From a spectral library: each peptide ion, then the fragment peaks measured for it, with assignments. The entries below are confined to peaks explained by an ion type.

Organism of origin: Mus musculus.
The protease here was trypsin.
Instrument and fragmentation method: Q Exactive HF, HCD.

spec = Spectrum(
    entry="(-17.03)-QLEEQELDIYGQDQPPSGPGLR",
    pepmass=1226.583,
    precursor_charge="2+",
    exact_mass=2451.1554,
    peak_list=[(780.434,100,"y8"),(740.307,65,"b6"),(1371.664,46,"y13"),(1208.597,43,"y12"),(258.108,27,"internal EQ"),(908.493,27,"y9"),(611.264,25,"b5"),(483.208,24,"b4"),(1599.774,17,"y15"),(354.164,16,"b3"),(387.149,15,"internal EEQ"),(175.118,14,"y1"),(499.295,14,"y5"),(369.139,13,"internal EEQ-18"),(259.091,12,"internal EE"),(1023.523,12,"y10"),(241.080,11,"internal EE-18"),(853.392,11,"b7"),(486.216,11,"internal QELD"),(1712.834,11,"y16"),(683.378,10,"y7"),(240.097,10,"internal EQ-18"),(136.075,10,"immonium Y"),(442.273,9,"y4"),(500.233,8,"internal LEEQ"),(891.463,8,"y9-17"),(968.413,7,"b8"),(225.123,5,"b2"),(763.400,4,"y8-17"),(215.138,4,"internal LE-28"),(722.299,4,"b6-18"),(593.251,4,"b5-18"),(950.395,3,"b8-18"),(326.168,3,"a3"),(197.127,3,"a2"),(1190.578,3,"y12-18"),(244.090,3,"internal QD"),(226.118,3,"internal QP"),(155.081,3,"internal GP"),(243.133,2,"internal LE")]
)
Conf.: near certain